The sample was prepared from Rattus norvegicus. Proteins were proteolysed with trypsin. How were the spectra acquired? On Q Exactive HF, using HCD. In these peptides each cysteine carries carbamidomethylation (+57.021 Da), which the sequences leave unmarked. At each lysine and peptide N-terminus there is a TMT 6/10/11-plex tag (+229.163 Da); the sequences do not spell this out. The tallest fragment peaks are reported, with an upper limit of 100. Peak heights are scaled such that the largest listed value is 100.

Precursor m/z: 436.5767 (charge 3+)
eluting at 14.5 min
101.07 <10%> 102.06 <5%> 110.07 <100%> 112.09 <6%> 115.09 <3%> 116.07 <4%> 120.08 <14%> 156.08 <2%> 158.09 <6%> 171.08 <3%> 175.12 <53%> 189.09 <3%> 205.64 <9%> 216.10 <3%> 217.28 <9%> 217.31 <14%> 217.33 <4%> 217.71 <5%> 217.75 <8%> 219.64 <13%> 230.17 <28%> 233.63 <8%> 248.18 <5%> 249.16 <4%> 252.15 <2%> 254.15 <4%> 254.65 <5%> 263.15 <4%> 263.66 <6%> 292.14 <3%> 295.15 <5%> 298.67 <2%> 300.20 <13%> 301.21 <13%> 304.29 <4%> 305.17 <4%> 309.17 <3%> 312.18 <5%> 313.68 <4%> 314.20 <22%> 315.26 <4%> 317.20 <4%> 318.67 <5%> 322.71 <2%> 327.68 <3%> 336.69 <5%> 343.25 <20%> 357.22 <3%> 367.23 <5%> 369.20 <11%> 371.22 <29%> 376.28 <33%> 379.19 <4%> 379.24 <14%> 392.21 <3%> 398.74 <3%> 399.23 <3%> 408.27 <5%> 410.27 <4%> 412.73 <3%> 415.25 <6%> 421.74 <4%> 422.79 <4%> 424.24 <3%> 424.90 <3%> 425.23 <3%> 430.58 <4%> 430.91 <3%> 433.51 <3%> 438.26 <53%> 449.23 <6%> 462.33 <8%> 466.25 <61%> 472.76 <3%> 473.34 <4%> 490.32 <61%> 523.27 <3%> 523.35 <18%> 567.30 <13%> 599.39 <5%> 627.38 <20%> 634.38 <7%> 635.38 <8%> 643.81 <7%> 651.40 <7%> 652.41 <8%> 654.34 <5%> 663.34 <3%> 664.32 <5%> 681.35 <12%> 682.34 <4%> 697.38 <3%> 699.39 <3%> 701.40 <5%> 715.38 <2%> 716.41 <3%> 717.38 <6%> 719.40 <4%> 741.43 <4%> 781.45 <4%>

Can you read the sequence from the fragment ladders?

Since the precursor at m/z 436.5767 has charge 3+, its neutral mass is 1306.708 Da.

y series, read from the C-terminus, beginning at water plus a proton (19.018):
y1 175.12: +156.10 = R
y2 312.18: +137.06 = H
y3 369.20: +57.02 = G
y4 466.25: +97.05 = P
y5 567.30: +101.05 = T
y6 681.35: +114.05 = N
Last y ion to MH+: 626.37 = residues left unassigned

b ions, from the N-terminus, starting at a proton (1.007):
b1 343.25: +342.24 = L/I with the terminal +229.16
b2 490.32: +147.07 = F
b3 627.38: +137.06 = H
b4 741.43: +114.05 = N

The assignment is LFHNTPGHR, and calculation gives its mass as 1306.710 Da. The ladders do not distinguish L from I.

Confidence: almost certain
Peak identities: 175.12: y1; 312.18: y2; 369.20: y3; 466.25: y4; 233.63: y4^2; 567.30: y5; 681.35: y6; 343.25: b1; 490.32: b2; 627.38: b3; 314.20: b3^2; 741.43: b4; 371.22: b4^2; 421.74: b5^2; 158.09: y1-NH3; 295.15: y2-NH3; 449.23: y4-NH3; 664.32: y6-NH3; 412.73: b5-H2O^2; 315.26: a1; 462.33: a2; 599.39: a3; 430.91: parent-NH3^3; 216.10: internal NT; 292.14: internal PGH; 110.07: H immonium; 112.09: R-NH3 immonium; 120.08: F immonium; 230.17: cleaved tag